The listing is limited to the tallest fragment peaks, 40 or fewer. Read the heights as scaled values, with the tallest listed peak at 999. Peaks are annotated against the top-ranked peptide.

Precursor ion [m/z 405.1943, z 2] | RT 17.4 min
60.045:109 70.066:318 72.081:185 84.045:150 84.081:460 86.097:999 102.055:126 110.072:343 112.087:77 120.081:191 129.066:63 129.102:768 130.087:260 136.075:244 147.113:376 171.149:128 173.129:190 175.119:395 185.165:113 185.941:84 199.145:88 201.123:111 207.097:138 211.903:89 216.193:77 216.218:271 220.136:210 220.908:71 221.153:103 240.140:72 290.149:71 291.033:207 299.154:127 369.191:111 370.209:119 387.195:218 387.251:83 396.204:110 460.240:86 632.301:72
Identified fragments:
86.097,Imm-L/I
175.119,y1
173.129,a2
84.045,Imm-E-H2O
102.055,Imm-E
201.123,b2
60.045,Imm-S
112.087,Imm-R-NH3
632.301,y6-CH4SO
Hits:
* LSESM(+15.99)AR: toss-up, 45%
Observed mass: 808.374 Da

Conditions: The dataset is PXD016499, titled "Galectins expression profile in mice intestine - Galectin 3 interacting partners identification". Sample source (organism): Mus musculus. The study asks whether glycolipid- and galectin-driven (GL-Lect) endocytosis operates in mouse intestinal enterocytes. Galectins in jejunum enterocyte lysates were enriched with lactose beads and identified by MS. His-tagged galectin-3 bound to jejunum (versus PBS alone) was pulled down with Ni-NTA to identify its binding partners. Sample details: strain: C57BL/6; material: jejunum enterocytes. Enzymatic digestion was performed using trypsin. Fragment ions were generated by HCD.